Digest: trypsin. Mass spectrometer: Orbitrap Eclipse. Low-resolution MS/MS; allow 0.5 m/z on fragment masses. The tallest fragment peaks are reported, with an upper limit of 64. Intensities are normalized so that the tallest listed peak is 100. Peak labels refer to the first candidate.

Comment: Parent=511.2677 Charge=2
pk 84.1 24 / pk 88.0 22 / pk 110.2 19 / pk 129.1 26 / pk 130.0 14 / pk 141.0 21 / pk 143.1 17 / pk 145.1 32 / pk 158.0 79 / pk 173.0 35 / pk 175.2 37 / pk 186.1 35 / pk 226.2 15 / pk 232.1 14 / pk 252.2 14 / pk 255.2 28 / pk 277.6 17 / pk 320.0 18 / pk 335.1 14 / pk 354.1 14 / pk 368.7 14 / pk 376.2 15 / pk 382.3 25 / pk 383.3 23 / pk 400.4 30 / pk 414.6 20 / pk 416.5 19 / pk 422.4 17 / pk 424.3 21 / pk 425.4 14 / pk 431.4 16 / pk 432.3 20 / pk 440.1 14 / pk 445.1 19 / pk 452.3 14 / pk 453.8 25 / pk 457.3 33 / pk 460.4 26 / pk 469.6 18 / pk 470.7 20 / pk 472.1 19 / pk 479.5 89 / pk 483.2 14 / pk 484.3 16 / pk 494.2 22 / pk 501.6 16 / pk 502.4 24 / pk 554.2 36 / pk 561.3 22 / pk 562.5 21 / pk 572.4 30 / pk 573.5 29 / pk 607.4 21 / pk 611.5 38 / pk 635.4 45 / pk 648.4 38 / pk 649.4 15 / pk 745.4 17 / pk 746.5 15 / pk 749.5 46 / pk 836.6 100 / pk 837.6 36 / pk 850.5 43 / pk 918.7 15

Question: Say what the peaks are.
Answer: a2 at 158.0, y1 at 175.2, b2 at 186.1, b3-H2O at 255.2, y4 at 460.4, prec-H2O++ at 502.4, y5 at 561.3, y6 at 648.4, y6 M+1 at 649.4, y7 at 749.5, y8 at 836.6, y8 M+1 at 837.6

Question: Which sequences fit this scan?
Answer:
1) NASTSTLATR - 0.99